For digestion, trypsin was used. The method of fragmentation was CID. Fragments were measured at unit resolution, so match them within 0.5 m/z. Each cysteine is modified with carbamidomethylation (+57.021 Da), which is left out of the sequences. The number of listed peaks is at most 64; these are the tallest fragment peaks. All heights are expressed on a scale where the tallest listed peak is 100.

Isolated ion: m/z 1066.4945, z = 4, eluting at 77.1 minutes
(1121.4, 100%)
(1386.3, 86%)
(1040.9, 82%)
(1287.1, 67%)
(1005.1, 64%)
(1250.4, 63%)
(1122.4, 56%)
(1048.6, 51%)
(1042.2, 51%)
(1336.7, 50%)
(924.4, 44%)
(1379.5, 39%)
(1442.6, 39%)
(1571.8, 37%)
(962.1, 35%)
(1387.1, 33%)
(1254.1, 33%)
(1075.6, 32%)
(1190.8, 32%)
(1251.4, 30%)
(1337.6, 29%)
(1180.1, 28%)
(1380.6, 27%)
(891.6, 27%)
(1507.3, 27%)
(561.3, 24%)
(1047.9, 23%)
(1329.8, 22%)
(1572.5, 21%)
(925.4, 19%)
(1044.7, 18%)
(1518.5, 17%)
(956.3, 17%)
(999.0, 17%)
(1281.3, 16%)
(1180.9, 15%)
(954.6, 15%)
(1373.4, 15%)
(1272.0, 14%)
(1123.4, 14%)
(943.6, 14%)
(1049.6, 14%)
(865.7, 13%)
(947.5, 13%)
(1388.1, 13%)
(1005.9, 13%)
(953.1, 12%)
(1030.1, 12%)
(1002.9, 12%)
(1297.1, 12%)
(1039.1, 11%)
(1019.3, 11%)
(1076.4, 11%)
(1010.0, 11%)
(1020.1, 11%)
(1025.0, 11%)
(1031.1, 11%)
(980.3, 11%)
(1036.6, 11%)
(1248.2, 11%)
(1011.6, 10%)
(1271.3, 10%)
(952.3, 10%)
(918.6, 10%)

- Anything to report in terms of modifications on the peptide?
  The answer is no.

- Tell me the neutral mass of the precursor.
  4261.949 Da, the result of (m/z minus 1.00728) times 4.

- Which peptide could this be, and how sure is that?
    VSVSVYREEERDEEEAEITEYEVLEEPEEYVVEEK, probability 0.99

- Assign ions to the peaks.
  y9 at 1121.4, y9++ at 561.3, y10 +E at 1250.4, y11 +E at 1379.5, b16++ at 954.6, b17++ +E at 1019.3, b18++ +I at 1075.6, b20++ +TE at 1190.8, b21++ +Y at 1272.0, b22++ +E at 1336.7, b22+++ at 891.6, b23++ +V at 1386.3, b23+++ at 924.4, b24++ +L at 1442.6, b24+++ at 962.1, b25++ +E at 1507.3, b25+++ at 1005.1, b26++ +E at 1571.8, b31+++ at 1254.1, b32+++ +V at 1287.1, b17-H2O++ at 1010.0, y9 M+1 at 1122.4, y10 M+1 at 1251.4, y11 M+1 at 1380.6

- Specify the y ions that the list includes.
  y9, y10 and y11.